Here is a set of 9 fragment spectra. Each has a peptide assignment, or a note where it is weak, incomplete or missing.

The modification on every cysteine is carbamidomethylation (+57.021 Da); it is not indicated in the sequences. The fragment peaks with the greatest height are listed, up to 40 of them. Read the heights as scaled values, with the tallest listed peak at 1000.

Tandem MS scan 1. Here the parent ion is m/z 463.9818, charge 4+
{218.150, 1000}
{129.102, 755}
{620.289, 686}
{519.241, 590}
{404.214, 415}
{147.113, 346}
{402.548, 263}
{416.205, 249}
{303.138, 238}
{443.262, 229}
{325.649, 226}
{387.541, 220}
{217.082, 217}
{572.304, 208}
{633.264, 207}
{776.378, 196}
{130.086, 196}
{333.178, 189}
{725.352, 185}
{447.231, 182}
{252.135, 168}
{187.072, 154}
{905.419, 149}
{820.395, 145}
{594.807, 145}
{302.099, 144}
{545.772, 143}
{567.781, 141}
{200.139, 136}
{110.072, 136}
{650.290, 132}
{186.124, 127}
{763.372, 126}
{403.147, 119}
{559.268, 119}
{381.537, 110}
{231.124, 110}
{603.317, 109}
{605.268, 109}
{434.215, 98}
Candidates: unidentified
Observed mass: 1851.898 Da

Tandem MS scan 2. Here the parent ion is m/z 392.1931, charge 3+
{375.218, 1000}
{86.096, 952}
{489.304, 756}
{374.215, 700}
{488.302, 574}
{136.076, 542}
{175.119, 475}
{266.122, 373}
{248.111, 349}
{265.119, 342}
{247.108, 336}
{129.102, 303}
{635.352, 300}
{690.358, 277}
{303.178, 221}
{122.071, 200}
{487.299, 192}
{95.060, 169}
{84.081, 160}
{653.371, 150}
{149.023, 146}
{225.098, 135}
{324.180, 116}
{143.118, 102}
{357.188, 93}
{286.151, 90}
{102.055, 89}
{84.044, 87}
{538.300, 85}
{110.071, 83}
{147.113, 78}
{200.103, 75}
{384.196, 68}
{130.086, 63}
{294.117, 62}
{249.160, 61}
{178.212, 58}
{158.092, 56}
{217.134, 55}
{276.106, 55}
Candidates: not identified
Observed mass: 1173.557 Da

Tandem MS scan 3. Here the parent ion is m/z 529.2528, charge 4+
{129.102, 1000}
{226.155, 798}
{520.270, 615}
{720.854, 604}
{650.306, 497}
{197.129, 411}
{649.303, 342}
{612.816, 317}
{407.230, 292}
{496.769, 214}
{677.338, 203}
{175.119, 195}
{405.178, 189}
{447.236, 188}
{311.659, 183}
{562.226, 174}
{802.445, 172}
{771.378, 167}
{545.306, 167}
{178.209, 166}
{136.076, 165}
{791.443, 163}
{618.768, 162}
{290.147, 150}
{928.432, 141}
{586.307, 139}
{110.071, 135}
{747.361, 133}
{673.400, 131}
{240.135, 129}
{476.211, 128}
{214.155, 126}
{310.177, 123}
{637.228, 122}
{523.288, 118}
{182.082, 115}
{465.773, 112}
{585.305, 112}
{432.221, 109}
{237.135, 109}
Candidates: not identified
Observed mass: 2112.982 Da

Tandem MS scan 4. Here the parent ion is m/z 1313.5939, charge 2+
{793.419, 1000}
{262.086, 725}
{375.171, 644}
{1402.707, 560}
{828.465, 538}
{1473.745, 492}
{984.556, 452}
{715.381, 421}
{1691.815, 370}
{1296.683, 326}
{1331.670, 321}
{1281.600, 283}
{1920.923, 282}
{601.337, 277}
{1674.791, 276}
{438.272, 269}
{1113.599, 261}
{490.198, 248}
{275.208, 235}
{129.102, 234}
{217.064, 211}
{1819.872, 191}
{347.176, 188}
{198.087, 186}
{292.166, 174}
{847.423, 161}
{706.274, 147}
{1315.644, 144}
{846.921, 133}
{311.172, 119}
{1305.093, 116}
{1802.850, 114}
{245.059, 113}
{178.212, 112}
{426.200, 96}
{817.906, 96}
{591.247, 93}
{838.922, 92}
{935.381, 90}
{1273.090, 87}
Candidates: unknown
Observed mass: 2625.173 Da

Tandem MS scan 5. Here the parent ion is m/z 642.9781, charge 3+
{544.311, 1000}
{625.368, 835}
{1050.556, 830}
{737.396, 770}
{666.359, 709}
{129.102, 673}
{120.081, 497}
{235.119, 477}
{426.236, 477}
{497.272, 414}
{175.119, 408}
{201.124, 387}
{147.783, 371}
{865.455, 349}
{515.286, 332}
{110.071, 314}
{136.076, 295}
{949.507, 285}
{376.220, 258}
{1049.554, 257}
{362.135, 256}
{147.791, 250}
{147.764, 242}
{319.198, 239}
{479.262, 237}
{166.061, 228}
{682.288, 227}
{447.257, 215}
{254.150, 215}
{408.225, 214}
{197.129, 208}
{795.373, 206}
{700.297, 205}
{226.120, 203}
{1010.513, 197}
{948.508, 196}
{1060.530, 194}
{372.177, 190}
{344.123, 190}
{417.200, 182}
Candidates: unknown
Observed mass: 1925.912 Da

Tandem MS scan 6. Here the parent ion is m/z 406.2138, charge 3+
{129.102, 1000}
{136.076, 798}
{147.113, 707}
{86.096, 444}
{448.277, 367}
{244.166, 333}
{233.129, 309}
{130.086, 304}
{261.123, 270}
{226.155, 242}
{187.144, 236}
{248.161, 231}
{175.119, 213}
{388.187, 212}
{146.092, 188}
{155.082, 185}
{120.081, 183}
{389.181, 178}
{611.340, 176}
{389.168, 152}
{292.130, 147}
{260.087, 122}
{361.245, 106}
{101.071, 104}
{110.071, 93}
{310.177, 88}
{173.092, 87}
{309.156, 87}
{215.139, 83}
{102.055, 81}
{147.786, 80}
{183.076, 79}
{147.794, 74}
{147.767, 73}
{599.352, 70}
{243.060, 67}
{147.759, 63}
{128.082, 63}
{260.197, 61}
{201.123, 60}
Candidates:
  SLKSS[Phospho]FNLLK: tentative
  SLKS[Phospho]SFNLLK: tentative
Positional isomers that this scan does not fully resolve.
Observed mass: 1215.620 Da
Fragment assignments (best match):
y1 147.113
y2 260.197
y3++ 187.144
y4++ 244.166
b2 201.123
b5++ 292.130
y1-H2O 129.102
y1-NH3 130.086
Imm-L/I 86.096
Imm-F 120.081

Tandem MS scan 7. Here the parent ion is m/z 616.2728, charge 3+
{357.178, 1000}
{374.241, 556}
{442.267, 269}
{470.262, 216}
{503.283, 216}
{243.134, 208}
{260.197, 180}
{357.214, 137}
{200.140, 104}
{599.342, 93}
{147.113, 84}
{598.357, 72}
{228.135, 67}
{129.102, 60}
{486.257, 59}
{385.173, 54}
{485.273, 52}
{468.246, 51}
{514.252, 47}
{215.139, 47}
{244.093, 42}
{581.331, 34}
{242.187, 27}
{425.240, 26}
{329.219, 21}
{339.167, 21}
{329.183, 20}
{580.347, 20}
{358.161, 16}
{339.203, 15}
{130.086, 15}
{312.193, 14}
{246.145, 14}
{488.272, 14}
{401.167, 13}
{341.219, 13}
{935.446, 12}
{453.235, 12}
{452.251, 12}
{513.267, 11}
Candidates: no confident match
Observed mass: 1845.797 Da

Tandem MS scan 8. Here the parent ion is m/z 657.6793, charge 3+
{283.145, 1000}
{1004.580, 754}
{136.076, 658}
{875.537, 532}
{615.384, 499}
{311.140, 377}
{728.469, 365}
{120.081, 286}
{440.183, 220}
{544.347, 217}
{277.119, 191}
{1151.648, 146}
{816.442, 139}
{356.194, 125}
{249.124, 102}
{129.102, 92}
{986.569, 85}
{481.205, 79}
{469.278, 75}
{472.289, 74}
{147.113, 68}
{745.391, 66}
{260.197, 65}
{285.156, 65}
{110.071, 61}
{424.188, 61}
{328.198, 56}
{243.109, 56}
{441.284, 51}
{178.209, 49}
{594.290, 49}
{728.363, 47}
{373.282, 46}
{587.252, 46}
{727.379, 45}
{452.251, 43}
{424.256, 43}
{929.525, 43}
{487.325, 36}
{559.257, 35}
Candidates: no peptide assigned
Observed mass: 1970.016 Da

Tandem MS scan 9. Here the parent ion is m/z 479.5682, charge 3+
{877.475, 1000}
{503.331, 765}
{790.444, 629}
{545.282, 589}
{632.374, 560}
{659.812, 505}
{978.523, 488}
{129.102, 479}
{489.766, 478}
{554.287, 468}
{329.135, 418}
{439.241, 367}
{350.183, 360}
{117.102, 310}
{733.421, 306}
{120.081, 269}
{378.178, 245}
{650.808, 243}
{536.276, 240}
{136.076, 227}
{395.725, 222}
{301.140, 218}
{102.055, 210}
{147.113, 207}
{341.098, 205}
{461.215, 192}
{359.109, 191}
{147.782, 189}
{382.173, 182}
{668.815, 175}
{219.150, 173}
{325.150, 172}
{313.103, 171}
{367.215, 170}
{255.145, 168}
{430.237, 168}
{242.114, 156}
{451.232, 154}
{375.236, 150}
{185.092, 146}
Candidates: not identified
Observed mass: 1435.683 Da

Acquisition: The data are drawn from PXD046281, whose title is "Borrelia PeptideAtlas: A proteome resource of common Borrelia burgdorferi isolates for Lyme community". The specimen is from Borreliella burgdorferi. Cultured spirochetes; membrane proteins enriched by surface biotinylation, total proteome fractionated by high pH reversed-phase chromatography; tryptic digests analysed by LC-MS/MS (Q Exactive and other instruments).